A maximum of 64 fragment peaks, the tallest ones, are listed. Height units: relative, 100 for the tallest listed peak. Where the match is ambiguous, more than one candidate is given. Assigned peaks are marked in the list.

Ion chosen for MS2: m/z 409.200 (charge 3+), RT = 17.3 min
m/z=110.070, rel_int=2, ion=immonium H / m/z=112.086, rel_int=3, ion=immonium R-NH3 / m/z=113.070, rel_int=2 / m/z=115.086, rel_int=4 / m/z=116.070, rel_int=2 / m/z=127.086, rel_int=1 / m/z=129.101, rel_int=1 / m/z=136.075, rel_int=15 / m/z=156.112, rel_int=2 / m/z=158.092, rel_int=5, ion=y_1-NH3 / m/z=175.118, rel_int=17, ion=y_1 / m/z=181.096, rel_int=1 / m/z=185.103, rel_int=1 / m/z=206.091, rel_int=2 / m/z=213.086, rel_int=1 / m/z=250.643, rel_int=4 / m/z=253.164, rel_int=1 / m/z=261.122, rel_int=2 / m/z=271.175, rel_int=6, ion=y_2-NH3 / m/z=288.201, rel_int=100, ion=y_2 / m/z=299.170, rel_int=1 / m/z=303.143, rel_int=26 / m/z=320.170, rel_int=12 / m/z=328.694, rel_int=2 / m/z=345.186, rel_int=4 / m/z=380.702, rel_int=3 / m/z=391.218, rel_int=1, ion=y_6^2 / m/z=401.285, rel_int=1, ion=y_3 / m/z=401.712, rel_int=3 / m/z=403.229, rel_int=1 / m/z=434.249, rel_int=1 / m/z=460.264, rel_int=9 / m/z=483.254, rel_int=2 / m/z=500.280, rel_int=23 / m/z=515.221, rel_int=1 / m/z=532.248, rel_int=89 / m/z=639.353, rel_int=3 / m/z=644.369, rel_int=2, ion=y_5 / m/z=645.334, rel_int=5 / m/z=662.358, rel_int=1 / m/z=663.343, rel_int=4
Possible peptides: {"NSNEHNELLR": "secure"}
Modified residues: none | Molecular formula: C49H80N18O19 | Bonds covered: 5 of 9

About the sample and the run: Proteolysis was carried out with trypsin. The mass spectrometer used was Orbitrap Exploris 480, with HCD as the fragmentation method.